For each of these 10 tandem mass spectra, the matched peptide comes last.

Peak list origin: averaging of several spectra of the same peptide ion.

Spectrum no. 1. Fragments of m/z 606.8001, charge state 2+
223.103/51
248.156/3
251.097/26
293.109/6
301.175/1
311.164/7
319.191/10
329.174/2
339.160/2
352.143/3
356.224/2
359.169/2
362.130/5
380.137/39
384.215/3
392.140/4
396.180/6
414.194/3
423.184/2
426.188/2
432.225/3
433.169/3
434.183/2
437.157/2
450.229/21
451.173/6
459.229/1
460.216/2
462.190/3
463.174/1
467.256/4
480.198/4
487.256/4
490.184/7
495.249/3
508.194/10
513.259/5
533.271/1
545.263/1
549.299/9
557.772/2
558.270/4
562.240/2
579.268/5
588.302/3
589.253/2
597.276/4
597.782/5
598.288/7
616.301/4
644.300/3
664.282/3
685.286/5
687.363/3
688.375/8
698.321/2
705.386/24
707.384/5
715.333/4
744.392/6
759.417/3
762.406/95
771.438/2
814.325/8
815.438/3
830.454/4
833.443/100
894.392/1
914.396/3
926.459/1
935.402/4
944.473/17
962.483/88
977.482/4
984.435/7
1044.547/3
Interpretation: SYEAGVGVMATK - high
Modified residues: none
Peak annotations: a2 223.103; y2 248.156; b2 251.097; int(YE) 293.109; y3-H2O 301.175; y3 319.191; a3 352.143; int(GVMA) 359.169; b3-H2O 362.130; b3 380.137; a4 423.184; y4-H2O 432.225; b4-H2O 433.169; y4 450.229; b4 451.173; a5 480.198; b5-H2O 490.184; b5 508.194; y5 549.299; y6-H2O 588.302; b6-H2O 589.253; precursor-H2O²⁺ 597.782; precursor-NH3²⁺ 598.288; b7 664.282; y7-H2O 687.363; y7 705.386; y8-H2O 744.392; y8 762.406; y9-H2O 815.438; y9 833.443; b9 894.392; y10-H2O 944.473; y10 962.483

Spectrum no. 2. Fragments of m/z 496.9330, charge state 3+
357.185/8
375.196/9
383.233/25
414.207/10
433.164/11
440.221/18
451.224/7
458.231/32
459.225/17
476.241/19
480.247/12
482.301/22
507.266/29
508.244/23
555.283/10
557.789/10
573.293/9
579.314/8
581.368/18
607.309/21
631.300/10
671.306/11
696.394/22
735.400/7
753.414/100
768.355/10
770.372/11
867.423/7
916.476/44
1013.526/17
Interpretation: QVFTPYGDVVHVK - high
Modified residues: none
Peak annotations: b3-H2O 357.185; b3 375.196; y3 383.233; int(PYGD) 433.164; int(DVVH) 451.224; b4-H2O 458.231; b4 476.241; y4 482.301; y9²⁺ 507.266; b5-H2O 555.283; y10²⁺ 557.789; b5 573.293; y5 581.368; int(PYGDVV) 631.300; y6 696.394; y7-H2O 735.400; y7 753.414; y8 916.476; y9 1013.526

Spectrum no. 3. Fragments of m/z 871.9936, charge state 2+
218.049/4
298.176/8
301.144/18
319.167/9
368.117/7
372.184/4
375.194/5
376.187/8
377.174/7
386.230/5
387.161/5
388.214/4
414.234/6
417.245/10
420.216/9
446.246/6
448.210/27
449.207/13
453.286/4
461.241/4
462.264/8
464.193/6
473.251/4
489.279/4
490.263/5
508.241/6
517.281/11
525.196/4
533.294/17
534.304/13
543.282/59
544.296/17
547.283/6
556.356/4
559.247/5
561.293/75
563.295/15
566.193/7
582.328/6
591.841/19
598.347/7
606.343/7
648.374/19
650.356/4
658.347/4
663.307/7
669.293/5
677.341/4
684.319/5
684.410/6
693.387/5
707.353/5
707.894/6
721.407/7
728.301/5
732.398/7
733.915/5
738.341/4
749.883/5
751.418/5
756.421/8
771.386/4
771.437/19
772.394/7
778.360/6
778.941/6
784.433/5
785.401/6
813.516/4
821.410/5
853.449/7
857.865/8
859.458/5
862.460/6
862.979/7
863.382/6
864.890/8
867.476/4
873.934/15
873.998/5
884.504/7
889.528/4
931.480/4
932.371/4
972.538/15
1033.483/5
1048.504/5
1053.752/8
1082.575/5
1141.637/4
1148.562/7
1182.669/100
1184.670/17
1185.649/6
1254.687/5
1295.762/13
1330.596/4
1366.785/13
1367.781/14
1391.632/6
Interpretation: TGAFALPILQELLSNR - high
Modified residues: none
Peak annotations: y3 376.187; b4 377.174; a5 420.216; b5 448.210; b5 iso1 449.207; y4 489.279; a6 533.294; y9-H2O²⁺ 534.304; b6-H2O 543.282; b6 561.293; y10²⁺ 591.841; y11²⁺ 648.374; b7 658.347; b8 771.437; y14-NH3²⁺ 784.433; y7 859.458; precursor-H2O²⁺ 862.979; b9 884.504; y8 972.538; b11 1141.637; y10 1182.669; b12 1254.687; y11 1295.762; y12 1366.785; b13 1367.781

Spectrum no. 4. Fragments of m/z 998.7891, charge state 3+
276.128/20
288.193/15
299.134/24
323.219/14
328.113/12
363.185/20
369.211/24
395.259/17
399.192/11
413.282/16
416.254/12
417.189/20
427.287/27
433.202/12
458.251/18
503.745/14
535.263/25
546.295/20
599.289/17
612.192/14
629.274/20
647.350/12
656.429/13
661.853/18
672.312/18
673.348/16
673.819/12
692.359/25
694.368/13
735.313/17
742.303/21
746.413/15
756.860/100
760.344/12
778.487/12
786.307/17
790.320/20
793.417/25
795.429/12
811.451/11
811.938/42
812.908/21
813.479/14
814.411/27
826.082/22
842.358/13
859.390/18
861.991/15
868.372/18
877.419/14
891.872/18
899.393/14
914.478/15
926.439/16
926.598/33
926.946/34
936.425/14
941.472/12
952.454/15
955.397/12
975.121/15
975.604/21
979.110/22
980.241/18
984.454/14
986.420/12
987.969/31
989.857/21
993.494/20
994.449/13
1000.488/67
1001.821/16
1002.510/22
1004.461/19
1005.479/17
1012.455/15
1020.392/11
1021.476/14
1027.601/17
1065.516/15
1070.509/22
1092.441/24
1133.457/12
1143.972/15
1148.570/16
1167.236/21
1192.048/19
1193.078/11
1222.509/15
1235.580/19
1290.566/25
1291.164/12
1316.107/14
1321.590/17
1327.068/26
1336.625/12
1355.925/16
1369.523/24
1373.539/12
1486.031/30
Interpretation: TDTVTEDEEAYDLPAFQEFTFEQLR - fairly high
Modified residues: none
Peak annotations: y2 288.193; b4-H2O 399.192; y3 416.254; b4 417.189; y8²⁺ 535.263; y9²⁺ 599.289; b6-H2O 629.274; y5 692.359; y12²⁺ 756.860; y6 793.417; y15²⁺ 952.454; y16²⁺ 987.969; b9 1020.392; b12 1369.523

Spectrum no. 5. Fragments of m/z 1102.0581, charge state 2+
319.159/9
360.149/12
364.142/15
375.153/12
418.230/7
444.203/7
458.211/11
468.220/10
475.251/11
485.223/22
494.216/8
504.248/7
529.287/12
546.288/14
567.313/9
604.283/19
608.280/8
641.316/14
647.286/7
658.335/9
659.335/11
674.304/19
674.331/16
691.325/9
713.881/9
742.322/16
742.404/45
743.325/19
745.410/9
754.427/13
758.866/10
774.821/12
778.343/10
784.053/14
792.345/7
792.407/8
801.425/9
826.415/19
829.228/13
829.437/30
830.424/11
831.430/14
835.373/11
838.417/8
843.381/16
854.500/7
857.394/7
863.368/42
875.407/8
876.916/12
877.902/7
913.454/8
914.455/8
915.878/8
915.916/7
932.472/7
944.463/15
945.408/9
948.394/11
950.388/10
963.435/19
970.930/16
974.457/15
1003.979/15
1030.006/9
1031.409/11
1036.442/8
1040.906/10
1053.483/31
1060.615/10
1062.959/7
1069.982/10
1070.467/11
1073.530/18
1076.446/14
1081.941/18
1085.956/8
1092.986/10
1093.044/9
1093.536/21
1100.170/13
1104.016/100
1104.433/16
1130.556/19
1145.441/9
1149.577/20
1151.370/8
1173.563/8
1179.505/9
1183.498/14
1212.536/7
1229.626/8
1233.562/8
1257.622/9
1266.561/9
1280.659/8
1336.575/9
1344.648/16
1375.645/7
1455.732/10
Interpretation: SQTSVTSSPVVN[+0.9840]SVSPVAGVDGK - high
Modified residues: deamidation on N12
Peak annotations: y3 319.159; y4 418.230; y5-NH3 458.211; y5 475.251; b5-H2O 485.223; y6 546.288; b6 604.283; b7-NH3 674.304; b7 691.325; y8 742.404; b8 778.343; y9 829.437; b9-H2O 857.394; b9 875.407; b10 974.457; b11 1073.530; precursor-H2O²⁺ 1093.044; precursor-NH3²⁺ 1093.536; y12 1130.556; y13 1229.626; b13-H2O 1257.622

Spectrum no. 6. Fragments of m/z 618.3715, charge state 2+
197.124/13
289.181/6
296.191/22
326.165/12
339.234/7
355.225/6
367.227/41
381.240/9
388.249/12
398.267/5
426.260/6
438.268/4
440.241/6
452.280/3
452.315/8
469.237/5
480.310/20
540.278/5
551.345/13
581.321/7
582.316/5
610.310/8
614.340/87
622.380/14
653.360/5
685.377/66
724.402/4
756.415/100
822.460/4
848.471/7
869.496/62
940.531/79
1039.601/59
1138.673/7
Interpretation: PVVALAAPEVAAK - high
Modified residues: none
Peak annotations: b2 197.124; y3 289.181; b3 296.191; int(PEV) 326.165; a4 339.234; int(VALA) 355.225; b4 367.227; y4 388.249; a5 452.315; b5 480.310; b6 551.345; y6 614.340; b7 622.380; y7 685.377; y8 756.415; b9 848.471; y9 869.496; y10 940.531; y11 1039.601; y12 1138.673

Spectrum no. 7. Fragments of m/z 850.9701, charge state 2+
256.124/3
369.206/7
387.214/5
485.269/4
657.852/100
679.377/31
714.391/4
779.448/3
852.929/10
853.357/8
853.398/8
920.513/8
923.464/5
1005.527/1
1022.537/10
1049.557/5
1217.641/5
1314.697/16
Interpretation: SVSLPPAEAAVPAPAPAR - fairly high
Modified residues: none
Peak annotations: b3-H2O 256.124; b4-H2O 369.206; b4 387.214; y14²⁺ 657.852; y7 679.377; y15²⁺ 714.391; y10 920.513; b10 923.464; b11 1022.537; y11 1049.557; y13 1217.641; y14 1314.697

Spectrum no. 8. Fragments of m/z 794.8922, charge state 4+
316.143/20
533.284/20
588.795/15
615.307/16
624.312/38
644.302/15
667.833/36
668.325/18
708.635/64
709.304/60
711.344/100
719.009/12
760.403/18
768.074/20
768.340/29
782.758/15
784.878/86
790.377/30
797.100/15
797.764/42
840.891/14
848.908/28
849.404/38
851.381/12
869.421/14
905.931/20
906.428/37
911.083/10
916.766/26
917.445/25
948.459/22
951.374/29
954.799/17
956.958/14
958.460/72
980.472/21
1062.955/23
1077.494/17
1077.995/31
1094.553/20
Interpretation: SDLLWVHEIC[+57.0215]LNQFSSASDTLHTYALR - fairly high
Modified residues: carbamidomethylation on C10
Peak annotations: b3 316.143; y10²⁺ 588.795; b5 615.307; y11²⁺ 624.312; y12²⁺ 667.833; y12²⁺ iso1 668.325; y13²⁺ 711.344; y6 760.403; y14²⁺ 784.878; precursor-H2O⁴⁺ 790.377; y15²⁺ 848.908; y15²⁺ iso1 849.404; b14-H2O²⁺ 869.421; y16²⁺ 905.931; y16²⁺ iso1 906.428; y23³⁺ 916.766; b8 980.472

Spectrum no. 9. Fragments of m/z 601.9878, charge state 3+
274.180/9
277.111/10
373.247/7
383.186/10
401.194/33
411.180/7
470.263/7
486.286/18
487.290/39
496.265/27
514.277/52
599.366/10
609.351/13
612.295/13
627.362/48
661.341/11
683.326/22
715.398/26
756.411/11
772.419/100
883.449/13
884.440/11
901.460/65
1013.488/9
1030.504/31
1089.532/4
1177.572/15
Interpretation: TALDLIFEEGLDNVVR - high
Modified residues: none
Peak annotations: y2 274.180; int(FE) 277.111; y3 373.247; b4-H2O 383.186; b4 401.194; y4-NH3 470.263; a5 486.286; y4 487.290; b5-H2O 496.265; b5 514.277; a6 599.366; b6-H2O 609.351; b6 627.362; y6 715.398; b7-H2O 756.411; y7 772.419; y8-H2O 883.449; y8-NH3 884.440; y8 901.460; y9-NH3 1013.488; y9 1030.504; b10 1089.532; y10 1177.572

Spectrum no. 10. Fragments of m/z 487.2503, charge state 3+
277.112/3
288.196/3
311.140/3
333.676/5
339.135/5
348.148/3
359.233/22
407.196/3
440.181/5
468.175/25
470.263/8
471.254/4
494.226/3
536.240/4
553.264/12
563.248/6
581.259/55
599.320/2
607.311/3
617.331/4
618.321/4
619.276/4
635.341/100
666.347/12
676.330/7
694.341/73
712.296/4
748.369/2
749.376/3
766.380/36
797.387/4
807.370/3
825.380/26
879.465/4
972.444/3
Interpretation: SGGHELLMFEALR - high
Modified residues: none
Peak annotations: int(FE) 277.112; y2 288.196; a4 311.140; b4 339.135; int(FEA) 348.148; y3 359.233; a5 440.181; b5 468.175; y4-H2O 470.263; a6 553.264; b6-H2O 563.248; b6 581.259; y5-H2O 617.331; y5 635.341; a7 666.347; b7-H2O 676.330; b7 694.341; y6-H2O 748.369; y6 766.380; a8 797.387; b8-H2O 807.370; b8 825.380; y7 879.465; b9 972.444

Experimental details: Organism of origin: Zea mays. How were the ions fragmented? By CID.